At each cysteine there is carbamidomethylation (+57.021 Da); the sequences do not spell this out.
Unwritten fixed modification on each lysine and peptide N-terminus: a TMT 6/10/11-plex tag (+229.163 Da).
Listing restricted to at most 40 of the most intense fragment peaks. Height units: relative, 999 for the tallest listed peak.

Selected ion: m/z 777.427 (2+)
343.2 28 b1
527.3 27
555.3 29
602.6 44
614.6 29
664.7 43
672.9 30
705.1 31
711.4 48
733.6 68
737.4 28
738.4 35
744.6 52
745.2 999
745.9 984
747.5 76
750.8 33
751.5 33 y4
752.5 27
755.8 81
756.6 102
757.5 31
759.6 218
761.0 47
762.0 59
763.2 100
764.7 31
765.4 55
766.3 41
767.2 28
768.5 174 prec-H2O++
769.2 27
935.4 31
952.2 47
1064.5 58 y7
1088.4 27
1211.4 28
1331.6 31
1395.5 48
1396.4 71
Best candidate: LM[+15.9949]ELACNTK
How sure: good
PTMs: oxidation on M2; Elemental formula: C60[13C]8H118N14[15N]2O20S2; Intensity explained: 7%; Cleavages seen: 3 of 8; Residues whose order the peaks leave open: E3-A5, C6-K9

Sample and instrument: The study covers Homo sapiens and Mus musculus. Experimental condition: material: hippocampus; tmt channels: Ubqln2 knockout and wild type littermates mixed; method: TMT10-plex SPS-MS3, Orbitrap Fusion; fraction: 3. enzyme=trypsin. Peptide fragmentation: CID. Fragments were measured at unit resolution, so match them within 0.5 m/z.